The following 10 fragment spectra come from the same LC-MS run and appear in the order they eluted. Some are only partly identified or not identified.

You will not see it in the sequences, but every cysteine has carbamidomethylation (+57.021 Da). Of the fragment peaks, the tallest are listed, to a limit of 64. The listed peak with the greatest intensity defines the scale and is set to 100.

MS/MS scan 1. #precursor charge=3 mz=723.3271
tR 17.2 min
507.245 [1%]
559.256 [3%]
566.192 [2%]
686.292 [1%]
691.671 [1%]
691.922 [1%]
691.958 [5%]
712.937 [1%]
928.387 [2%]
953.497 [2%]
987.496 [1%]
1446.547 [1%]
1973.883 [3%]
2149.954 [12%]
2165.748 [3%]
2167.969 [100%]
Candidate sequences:
- GHTDTEGRPPS(ph)PPPTSTPEK | tentative
- GHT(ph)DTEGRPPSPPPTSTPEK | doubtful
- GHTDT(ph)EGRPPSPPPTSTPEK | doubtful
Peaks accounted for (best match):
mz,ion
2167.969,prec
1973.883,y18
559.256,b11-H3PO4++
953.497,y9

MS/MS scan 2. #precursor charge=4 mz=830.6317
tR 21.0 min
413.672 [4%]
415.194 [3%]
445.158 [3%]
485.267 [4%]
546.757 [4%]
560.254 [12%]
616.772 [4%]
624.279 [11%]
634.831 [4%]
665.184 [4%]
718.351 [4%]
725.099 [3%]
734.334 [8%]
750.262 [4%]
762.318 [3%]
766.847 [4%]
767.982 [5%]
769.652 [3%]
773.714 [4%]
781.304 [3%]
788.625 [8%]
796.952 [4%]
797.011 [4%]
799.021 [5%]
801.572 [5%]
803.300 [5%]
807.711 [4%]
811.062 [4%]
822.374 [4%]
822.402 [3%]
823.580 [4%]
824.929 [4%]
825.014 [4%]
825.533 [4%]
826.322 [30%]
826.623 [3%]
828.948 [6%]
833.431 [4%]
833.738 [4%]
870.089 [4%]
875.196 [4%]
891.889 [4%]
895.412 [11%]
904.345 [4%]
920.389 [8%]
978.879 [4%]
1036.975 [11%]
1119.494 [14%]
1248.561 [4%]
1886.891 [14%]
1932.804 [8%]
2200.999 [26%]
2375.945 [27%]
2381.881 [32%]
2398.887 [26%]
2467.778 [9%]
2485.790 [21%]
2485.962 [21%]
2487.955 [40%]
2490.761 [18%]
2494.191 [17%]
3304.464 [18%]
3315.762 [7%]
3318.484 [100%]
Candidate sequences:
- RPQY(ph)SNPPVQGEVM(ox)EGADNQGAGEQGRPVR | fairly confident
PTMs: phosphorylation on Y4 and oxidation on M14 | Calculated monoisotopic mass: 3318.4837 Da
Peaks accounted for:
mz,ion
826.322,b6
2200.999,y21
2494.191,y24
1886.891,y18
1119.494,b9
560.254,b9++
1036.975,y20++
624.279,b10++
734.334,y21+++
634.831,y12++
870.089,y25+++
485.267,y9++
413.672,b6++
766.847,b13++

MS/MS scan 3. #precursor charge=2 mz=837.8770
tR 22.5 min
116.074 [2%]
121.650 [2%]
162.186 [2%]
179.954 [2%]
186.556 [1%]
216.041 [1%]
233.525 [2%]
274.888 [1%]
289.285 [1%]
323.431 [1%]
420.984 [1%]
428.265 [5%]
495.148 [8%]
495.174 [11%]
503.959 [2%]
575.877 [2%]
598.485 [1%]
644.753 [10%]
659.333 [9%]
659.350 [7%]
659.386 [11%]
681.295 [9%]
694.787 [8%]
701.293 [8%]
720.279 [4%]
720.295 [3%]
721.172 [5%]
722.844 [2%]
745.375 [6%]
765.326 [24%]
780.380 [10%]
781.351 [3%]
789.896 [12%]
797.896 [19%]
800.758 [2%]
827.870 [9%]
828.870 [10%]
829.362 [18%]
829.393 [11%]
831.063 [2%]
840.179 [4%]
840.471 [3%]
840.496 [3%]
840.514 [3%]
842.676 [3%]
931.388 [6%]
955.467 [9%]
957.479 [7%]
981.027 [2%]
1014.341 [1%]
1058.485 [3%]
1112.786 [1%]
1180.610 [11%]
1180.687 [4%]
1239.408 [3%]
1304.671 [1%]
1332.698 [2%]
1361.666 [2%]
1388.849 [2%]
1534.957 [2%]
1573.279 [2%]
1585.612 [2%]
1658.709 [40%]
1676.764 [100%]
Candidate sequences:
- Y(ph)NHPKPNLLY(ph)QK | fairly confident
PTMs: phosphorylation on Y1 and phosphorylation on Y10 | Calculated monoisotopic mass: 1673.7368 Da
Peaks accounted for:
mz,ion
829.362,prec-NH3++
1180.610,y9
828.870,prec-H2O++
659.333,y10++
955.467,y7
495.148,b3
931.388,b7
720.279,b5
216.041,a1

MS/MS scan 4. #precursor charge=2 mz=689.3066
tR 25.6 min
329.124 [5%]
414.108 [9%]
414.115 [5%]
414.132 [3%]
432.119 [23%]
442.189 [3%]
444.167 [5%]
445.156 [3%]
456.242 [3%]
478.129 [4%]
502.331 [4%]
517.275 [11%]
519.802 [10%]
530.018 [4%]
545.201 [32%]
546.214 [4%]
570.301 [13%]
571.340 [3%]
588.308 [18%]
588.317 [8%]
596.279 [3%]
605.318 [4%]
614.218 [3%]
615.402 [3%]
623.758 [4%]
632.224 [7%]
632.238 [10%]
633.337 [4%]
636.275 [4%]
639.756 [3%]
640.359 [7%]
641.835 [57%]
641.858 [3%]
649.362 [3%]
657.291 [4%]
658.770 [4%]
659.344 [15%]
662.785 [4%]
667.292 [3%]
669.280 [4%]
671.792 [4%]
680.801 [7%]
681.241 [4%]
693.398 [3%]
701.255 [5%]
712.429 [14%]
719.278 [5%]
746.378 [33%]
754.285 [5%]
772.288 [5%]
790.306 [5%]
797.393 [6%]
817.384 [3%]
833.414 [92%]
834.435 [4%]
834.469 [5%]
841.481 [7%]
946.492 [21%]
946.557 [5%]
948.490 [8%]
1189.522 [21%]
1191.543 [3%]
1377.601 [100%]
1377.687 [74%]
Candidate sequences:
- STY(ph)ISSAADNIR | confident
PTMs: phosphorylation on Y3 | Calculated monoisotopic mass: 1376.5973 Da
Peaks accounted for:
mz,ion
1377.601,prec
833.414,y8
746.378,y7
545.201,b4
432.119,b3
1189.522,y10
946.492,y9
588.308,y5
659.344,y6
570.301,y5-H2O
517.275,y4
632.238,b5
414.108,b3-H2O
680.801,prec-NH3++
701.255,b6-H2O
719.278,b6
772.288,b7-H2O
790.306,b7
614.218,b5-H2O

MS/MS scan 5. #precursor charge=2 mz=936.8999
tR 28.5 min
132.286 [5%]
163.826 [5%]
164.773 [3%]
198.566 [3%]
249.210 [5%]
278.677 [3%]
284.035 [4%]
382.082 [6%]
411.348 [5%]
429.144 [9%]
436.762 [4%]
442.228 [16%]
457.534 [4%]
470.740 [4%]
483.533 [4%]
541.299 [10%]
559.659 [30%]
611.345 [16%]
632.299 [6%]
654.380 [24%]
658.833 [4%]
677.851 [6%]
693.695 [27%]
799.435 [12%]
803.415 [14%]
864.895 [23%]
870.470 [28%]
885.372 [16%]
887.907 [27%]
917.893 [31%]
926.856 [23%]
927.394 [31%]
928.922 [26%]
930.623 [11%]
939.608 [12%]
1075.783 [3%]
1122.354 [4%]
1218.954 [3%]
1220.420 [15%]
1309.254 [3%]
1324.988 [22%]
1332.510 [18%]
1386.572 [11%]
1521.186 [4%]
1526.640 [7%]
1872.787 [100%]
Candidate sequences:
- AEQLVLSGADSDEDTS(ph)R | doubtful
- AEQLVLSGADS(ph)DEDTSR | doubtful
- AEQLVLSGADSDEDT(ph)SR | doubtful
- AEQLVLS(ph)GADSDEDTSR | doubtful
Peaks accounted for (best match):
mz,ion
1872.787,prec
887.907,prec-H3PO4++
654.380,b6
1332.510,y12
442.228,b4
541.299,b5
1526.640,y14-H2O

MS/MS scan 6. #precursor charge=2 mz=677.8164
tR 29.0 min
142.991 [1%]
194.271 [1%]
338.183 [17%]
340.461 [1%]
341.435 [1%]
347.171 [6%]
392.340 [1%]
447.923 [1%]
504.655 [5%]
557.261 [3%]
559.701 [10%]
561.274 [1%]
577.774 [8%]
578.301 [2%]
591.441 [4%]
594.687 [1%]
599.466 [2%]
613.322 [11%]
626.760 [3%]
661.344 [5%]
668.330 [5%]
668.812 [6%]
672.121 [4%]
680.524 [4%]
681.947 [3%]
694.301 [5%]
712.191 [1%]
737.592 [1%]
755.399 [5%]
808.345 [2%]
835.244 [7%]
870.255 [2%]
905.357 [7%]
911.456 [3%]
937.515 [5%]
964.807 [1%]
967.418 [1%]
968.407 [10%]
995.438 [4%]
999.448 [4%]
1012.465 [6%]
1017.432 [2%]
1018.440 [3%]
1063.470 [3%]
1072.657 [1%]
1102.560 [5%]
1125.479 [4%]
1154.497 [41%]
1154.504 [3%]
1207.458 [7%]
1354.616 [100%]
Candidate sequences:
- SLHLY(ph)NISDGR | confident
PTMs: phosphorylation on Y5 | Calculated monoisotopic mass: 1353.6078 Da
Peaks accounted for:
mz,ion
1354.616,prec
1154.497,y9
338.183,b3
668.812,prec-H2O++
347.171,y3
694.301,b5
999.448,y8-H2O
1017.432,y8
808.345,b6

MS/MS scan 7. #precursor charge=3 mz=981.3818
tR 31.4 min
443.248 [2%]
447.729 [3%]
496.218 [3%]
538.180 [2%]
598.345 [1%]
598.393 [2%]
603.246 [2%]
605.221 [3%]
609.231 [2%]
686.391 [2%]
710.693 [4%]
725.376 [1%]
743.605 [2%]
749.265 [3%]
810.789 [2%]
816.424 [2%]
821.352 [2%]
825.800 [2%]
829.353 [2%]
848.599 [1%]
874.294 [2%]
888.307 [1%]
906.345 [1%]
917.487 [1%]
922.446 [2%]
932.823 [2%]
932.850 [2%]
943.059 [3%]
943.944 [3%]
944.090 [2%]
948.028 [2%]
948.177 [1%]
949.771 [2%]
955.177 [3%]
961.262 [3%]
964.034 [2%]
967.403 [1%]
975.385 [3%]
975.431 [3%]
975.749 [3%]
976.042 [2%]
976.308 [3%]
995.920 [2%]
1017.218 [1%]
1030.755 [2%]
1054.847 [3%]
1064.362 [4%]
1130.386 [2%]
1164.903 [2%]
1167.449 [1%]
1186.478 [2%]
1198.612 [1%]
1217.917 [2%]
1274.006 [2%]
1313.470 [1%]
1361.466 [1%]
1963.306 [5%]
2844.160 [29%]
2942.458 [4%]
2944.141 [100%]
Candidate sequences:
- GRLDS(ph)SEMDHS(ph)ENEDYTMSSPLPGK | doubtful
- GRLDS(ph)SEMDHSENEDY(ph)TMSSPLPGK | doubtful
- GRLDS(ph)S(ph)EMDHSENEDYTMSSPLPGK | doubtful
Peaks accounted for (best match):
mz,ion
1054.847,b17-H2O++
975.385,prec-H2O+++
874.294,b14++
609.231,b5
816.424,y8
1167.449,y20++
917.487,y9
598.345,y6
1361.466,b23-NH3++

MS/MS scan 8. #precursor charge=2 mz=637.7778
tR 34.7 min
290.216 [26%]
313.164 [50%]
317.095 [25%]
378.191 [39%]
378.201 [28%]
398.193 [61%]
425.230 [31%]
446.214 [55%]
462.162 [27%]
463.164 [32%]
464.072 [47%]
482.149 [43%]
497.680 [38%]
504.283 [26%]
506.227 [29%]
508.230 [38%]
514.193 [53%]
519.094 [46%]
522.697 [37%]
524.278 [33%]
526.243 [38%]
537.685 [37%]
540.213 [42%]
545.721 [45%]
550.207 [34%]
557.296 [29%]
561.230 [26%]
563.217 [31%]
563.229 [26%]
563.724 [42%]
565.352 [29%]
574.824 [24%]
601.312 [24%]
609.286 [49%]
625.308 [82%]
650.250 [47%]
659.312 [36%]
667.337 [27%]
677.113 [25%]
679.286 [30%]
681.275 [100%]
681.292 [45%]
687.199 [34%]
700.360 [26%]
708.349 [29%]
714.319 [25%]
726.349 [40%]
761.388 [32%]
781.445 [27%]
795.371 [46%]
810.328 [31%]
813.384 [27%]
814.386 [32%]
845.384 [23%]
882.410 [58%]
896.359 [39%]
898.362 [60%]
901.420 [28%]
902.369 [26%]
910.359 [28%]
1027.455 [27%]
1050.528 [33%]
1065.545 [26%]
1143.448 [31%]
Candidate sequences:
- GPHSFVTSSY(ph)L | fairly confident
- GPHSFVTSS(ph)YL | doubtful
PTMs: phosphorylation on Y10 | Calculated monoisotopic mass: 1273.5380 Da
Peaks accounted for (best match):
mz,ion
625.308,b6
398.193,b8-H2O++
882.410,b9-H2O
313.164,b6++
650.250,y5
795.371,b8-H2O
726.349,b7
508.230,b5-H2O
526.243,b5
1143.448,b10
708.349,b7-H2O
462.162,y3
813.384,b8
563.229,b10-H2O++

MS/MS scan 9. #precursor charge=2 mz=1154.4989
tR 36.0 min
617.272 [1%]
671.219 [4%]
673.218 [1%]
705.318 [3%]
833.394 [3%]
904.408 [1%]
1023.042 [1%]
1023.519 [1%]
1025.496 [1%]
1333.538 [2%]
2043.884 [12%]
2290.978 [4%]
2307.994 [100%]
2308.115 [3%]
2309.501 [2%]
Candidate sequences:
- YTPSGQAGAAASESLFVSNHAY(ph) | leaning
- YTPSGQAGAAASESLFVS(ph)NHAY | doubtful
Peaks accounted for (best match):
mz,ion
2307.994,prec
2043.884,y20
671.219,y5
833.394,b9
705.318,b7
1333.538,y11
904.408,b10

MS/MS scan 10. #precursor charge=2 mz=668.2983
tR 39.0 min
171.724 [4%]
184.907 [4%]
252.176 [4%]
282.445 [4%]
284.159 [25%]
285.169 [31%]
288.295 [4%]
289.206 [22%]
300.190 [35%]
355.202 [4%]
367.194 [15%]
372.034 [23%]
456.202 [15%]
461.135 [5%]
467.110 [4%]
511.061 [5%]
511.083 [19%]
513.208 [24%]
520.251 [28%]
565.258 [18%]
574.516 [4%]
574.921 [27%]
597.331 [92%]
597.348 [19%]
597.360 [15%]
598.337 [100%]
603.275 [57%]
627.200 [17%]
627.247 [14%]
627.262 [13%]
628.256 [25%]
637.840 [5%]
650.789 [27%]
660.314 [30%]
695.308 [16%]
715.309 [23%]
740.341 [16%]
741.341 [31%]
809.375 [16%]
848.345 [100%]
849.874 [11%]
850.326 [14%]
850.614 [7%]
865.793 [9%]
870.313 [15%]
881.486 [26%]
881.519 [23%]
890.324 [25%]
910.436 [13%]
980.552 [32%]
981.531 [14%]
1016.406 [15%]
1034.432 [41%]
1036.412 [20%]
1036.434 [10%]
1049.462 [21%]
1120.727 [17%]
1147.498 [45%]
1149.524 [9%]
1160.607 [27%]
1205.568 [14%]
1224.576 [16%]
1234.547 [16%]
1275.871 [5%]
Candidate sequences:
- TSIWDETLY(ph)K | confident
PTMs: phosphorylation on Y9 | Calculated monoisotopic mass: 1334.5795 Da
Peaks accounted for:
mz,ion
848.345,y6
603.275,b5
1147.498,y8
1034.432,y7
284.159,b3-H2O
715.309,y5-H2O
565.258,y8-H2O++
1234.547,y9
1016.406,y7-H2O

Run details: The sample analysed here came from Homo sapiens. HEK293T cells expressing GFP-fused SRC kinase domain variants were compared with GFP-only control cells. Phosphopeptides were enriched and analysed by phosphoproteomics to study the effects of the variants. Proteins were cut into peptides with trypsin.